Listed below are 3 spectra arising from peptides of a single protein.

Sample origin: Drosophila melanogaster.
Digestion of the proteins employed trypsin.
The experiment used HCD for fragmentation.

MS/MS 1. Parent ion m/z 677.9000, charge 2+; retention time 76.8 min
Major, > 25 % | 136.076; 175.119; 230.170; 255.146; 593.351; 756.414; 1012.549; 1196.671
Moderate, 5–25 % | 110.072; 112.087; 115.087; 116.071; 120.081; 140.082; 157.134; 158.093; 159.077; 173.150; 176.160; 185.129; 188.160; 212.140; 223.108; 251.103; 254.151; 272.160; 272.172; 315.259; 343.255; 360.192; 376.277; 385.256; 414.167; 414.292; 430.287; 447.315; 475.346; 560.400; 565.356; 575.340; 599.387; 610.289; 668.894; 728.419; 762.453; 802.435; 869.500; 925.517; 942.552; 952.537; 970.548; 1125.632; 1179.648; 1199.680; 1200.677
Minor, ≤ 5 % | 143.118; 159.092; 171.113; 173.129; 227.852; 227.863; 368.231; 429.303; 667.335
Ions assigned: 175.119 [y1], 272.172 [y2], 385.256 [y3], 599.387 [y5], 762.453 [y6], 925.517 [y7], 1012.549 [y8], 343.255 [b1], 430.287 [b2], 593.351 [b3], 756.414 [b4], 869.500 [b5], 970.548 [b6], 158.093 [y1-NH3], 255.146 [y2-NH3], 368.231 [y3-NH3], 575.340 [b3-H2O], 952.537 [b6-H2O], 315.259 [a1], 565.356 [a3], 728.419 [a4], 942.552 [a6], 668.894 [precursor-H2O 2+], 223.108 [int(SY-CO)], 251.103 [int(SY)], 414.167 [int(SYY)], 112.087 [imm. R-NH3], 136.076 [imm. Y], 230.170 [intact tag]
Proposed sequence: (+229.16)-ISYYLTLPR 0.99

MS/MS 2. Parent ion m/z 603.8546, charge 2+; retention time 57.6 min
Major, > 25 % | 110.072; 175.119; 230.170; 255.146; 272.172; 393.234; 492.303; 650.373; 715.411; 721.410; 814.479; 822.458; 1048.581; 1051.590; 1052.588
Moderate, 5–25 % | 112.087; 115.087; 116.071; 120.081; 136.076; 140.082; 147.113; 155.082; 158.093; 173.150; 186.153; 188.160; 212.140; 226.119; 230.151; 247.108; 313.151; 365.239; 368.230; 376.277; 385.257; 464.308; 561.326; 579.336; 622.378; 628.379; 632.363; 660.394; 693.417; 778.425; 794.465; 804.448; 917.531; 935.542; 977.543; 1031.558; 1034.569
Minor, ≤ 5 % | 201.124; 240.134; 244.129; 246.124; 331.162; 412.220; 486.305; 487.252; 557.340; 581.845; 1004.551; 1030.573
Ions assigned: 175.119 [y1], 272.172 [y2], 385.257 [y3], 486.305 [y4], 557.340 [y5], 628.379 [y6], 715.411 [y7], 814.479 [y8], 393.234 [b1], 492.303 [b2], 579.336 [b3], 650.373 [b4], 721.410 [b5], 822.458 [b6], 935.542 [b7], 158.093 [y1-NH3], 255.146 [y2-NH3], 368.230 [y3-NH3], 561.326 [b3-H2O], 632.363 [b4-H2O], 804.448 [b6-H2O], 917.531 [b7-H2O], 365.239 [a1], 464.308 [a2], 622.378 [a4], 693.417 [a5], 794.465 [a6], 226.119 [int(AAT-H2O)], 244.129 [int(AAT)], 331.162 [int(SAAT)], 112.087 [imm. R-NH3], 136.076 [imm. Y], 230.170 [intact tag]
Proposed sequence: (+229.16)-YVSAATLPR 0.99

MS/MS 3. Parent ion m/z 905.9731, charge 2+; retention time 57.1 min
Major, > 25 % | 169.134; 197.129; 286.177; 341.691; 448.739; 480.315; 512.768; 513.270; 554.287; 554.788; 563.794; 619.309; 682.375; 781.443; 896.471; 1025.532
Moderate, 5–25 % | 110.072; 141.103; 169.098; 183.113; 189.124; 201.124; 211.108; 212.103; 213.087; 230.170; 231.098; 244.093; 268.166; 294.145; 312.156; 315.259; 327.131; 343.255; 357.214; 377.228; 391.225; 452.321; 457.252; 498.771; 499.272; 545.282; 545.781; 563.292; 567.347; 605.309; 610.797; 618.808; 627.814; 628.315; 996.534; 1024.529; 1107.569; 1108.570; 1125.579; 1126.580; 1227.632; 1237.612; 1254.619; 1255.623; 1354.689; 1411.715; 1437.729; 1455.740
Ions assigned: 189.124 [y2], 286.177 [y3], 357.214 [y4], 343.255 [b1], 480.315 [b2], 567.347 [b3], 682.375 [b4], 781.443 [b5], 896.471 [b6], 1024.529 [b7], 512.768 [b7 2+], 1125.579 [b8], 563.292 [b8 2+], 1254.619 [b9], 627.814 [b9 2+], 268.166 [y3-H2O], 1107.569 [b8-H2O], 554.287 [b8-H2O 2+], 618.808 [b9-H2O 2+], 315.259 [a1], 452.321 [a2], 996.534 [a7], 141.103 [int(AP-CO)], 169.098 [int(AP)], 169.134 [int(PV-CO)], 183.113 [int(VT-H2O)], 197.129 [int(PV)], 201.124 [int(VT)], 213.087 [int(TE-H2O)], 231.098 [int(TE)], 244.093 [int(DQ)], 110.072 [imm. H], 230.170 [intact tag], 513.270 [b7 2+ isotope], 554.788 [b8-H2O 2+ isotope], 628.315 [b9 2+ isotope], 1025.532 [b7 isotope], 1126.580 [b8 isotope]
Proposed sequence: (+229.16)-LHSDVDQTEVTAPVA 0.99

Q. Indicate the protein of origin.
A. GM14286p (Pdp, Q9W3Q1).

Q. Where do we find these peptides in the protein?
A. YVSAATLPR (111-119), ISYYLTLPR (428-436), LHSDVDQTEVTAPVA (461-475).

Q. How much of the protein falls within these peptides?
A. 7% of the sequence (33 out of 475 residues).